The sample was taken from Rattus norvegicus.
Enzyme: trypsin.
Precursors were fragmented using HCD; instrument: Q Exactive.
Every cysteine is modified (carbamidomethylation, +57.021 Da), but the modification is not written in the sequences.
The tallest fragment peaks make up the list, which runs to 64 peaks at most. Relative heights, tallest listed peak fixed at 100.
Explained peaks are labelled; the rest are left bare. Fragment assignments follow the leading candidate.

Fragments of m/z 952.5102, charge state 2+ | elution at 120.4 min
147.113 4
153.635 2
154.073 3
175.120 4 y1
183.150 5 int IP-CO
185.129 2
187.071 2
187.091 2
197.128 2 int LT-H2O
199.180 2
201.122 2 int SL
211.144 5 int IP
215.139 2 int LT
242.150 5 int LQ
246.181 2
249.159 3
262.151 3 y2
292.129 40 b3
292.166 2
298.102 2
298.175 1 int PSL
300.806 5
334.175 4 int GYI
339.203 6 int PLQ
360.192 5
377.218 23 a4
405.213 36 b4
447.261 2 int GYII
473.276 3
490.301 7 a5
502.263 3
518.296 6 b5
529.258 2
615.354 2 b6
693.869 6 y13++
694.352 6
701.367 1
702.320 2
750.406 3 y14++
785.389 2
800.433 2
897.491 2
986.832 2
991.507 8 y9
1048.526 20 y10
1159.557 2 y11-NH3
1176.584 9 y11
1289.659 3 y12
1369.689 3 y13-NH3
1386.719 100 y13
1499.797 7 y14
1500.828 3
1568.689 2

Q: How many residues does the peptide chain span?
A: Its length is 18 residues.

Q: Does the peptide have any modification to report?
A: No reportable modification.

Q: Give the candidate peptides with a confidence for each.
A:
  AGYIIPLQGPSLTTTESR (0.99)

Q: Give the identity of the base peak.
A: Identity of m/z 1386.719: y13 - the last 13 residues (PLQGPSLTTTESR), charge 1+.

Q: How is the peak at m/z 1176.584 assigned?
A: Identity of m/z 1176.584: y11 - the last 11 residues (QGPSLTTTESR), charge 1+.